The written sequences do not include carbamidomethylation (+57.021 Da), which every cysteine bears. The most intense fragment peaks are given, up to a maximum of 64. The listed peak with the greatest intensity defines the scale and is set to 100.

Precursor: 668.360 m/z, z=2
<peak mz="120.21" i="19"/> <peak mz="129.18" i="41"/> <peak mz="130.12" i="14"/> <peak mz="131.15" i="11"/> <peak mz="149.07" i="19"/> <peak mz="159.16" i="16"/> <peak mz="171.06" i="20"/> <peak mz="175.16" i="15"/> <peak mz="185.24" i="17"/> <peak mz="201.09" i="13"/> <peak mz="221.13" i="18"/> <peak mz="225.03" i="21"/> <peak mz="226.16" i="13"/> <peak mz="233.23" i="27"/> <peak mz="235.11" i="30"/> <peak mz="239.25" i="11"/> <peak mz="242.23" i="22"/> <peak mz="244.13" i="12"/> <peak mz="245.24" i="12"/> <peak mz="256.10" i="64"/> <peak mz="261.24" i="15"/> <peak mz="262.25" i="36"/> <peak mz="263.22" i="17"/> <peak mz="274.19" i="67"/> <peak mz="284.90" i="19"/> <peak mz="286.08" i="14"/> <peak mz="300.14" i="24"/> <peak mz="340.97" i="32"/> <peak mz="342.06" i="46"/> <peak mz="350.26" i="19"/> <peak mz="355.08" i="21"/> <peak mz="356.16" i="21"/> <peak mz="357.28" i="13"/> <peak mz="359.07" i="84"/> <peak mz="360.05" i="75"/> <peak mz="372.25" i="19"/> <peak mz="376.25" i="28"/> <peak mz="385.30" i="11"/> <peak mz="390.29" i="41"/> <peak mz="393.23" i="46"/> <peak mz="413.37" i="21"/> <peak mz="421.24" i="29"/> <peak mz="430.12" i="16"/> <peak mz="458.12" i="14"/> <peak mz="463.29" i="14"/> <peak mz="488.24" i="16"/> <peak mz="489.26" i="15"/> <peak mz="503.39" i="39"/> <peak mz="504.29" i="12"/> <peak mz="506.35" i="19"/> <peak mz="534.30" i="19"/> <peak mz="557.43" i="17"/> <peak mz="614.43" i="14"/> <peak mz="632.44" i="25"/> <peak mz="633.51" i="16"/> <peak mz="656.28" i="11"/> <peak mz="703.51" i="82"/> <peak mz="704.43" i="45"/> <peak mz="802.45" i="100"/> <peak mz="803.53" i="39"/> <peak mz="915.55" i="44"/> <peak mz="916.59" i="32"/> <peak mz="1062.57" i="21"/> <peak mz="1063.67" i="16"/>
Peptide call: ASDFLVAEIKDK (confidence 0.99)
Calculated mass: 1334.7082 Da
Matched intensity: 48%
Bonds covered: 9 of 11
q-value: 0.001
Observed mass: 1334.705 Da
Order not fixed by the main ion series: A1-S2, D11-K12
Fragment assignments: [(120.21, "immonium F"), (129.18, "y1-H2O+"), (159.16, "b2+"), (256.10, "b3-H2O+"), (262.25, "y2+"), (274.19, "b3+"), (372.25, "y3-H2O+"), (390.29, "y3+"), (393.23, "a4+"), (421.24, "b4+"), (503.39, "y4+"), (504.29, "y4+ isotope"), (506.35, "a5+"), (534.30, "b5+"), (614.43, "y5-H2O+"), (632.44, "y5+"), (703.51, "y6+"), (802.45, "y7+"), (803.53, "y7+ isotope"), (915.55, "y8+"), (916.59, "y8+ isotope"), (1062.57, "y9+"), (1063.67, "y9+ isotope")]

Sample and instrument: The sample derives from Synechococcus sp. The sample: strain: WH7803; genotype: wild type; medium: ASW medium. The proteins underwent trypsin digestion. Acquisition details: instrument Orbitrap Fusion, fragmentation HCD. Expect fragment mass errors of up to 0.5 m/z.